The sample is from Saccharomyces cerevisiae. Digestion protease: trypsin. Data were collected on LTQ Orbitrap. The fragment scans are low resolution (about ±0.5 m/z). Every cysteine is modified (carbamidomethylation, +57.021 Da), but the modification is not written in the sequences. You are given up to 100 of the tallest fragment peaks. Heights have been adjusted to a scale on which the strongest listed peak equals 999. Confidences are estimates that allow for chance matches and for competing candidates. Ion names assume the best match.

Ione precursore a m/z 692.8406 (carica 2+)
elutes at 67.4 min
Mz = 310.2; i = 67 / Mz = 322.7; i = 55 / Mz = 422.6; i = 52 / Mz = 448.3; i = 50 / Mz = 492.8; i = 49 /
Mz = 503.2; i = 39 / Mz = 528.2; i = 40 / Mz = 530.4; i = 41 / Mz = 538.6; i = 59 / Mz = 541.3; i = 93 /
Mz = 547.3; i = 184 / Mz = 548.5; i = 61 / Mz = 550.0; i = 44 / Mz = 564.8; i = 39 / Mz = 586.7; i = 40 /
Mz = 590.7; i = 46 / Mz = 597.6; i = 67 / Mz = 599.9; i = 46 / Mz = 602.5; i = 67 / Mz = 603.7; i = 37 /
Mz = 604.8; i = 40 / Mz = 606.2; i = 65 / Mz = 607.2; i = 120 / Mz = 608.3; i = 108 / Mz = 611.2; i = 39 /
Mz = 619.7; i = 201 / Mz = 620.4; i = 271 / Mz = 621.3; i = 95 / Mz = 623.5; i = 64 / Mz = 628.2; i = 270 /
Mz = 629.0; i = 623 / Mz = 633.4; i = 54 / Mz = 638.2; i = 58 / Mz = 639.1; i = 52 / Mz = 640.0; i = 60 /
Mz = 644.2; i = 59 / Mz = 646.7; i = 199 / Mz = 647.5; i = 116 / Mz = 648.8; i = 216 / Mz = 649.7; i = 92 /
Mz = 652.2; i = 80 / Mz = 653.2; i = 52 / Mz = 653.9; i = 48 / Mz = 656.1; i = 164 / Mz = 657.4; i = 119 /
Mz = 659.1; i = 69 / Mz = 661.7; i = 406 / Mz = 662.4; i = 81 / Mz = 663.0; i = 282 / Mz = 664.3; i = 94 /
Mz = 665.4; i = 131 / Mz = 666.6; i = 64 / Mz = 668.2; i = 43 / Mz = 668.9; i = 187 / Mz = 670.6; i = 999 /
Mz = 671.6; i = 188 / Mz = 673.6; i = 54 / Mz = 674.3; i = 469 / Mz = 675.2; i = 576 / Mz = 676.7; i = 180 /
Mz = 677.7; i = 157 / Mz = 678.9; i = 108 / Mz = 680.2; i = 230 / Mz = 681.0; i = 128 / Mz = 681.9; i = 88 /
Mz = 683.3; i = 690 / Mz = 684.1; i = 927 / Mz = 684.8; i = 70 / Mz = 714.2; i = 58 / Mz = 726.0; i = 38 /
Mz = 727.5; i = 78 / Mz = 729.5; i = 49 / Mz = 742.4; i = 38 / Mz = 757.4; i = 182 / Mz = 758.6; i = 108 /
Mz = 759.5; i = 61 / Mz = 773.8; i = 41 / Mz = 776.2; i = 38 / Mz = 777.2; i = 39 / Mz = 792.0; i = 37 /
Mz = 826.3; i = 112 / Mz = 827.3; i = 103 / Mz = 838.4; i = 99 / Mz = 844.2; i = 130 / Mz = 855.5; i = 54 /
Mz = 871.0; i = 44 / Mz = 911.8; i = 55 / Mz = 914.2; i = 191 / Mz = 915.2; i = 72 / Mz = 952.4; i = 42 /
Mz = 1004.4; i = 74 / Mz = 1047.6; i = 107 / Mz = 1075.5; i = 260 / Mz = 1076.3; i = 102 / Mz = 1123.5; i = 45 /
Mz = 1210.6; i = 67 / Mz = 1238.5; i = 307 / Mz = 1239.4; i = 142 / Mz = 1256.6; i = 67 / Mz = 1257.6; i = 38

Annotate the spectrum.
310.2 [y2+]; 541.3 [y4+]; 628.2 [y5+]; 838.4 [y7+]; 952.4 [y8+]; 547.3 [b4+]; 757.4 [b6+]; 1004.4 [b8+]; 1075.5 [b9+]; 1238.5 [b10+]; 611.2 [y5-NH3+]; 684.1 [prec-H2O++]; 548.5 [b4+ 13C]; 758.6 [b6+ 13C]; 1076.3 [b9+ 13C]; 1239.4 [b10+ 13C]

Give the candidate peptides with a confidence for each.
* REFNPLSCAYK	confident

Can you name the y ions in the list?
y2, y4, y5, y7 and y8.

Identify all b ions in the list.
b4, b6, b8, b9 and b10.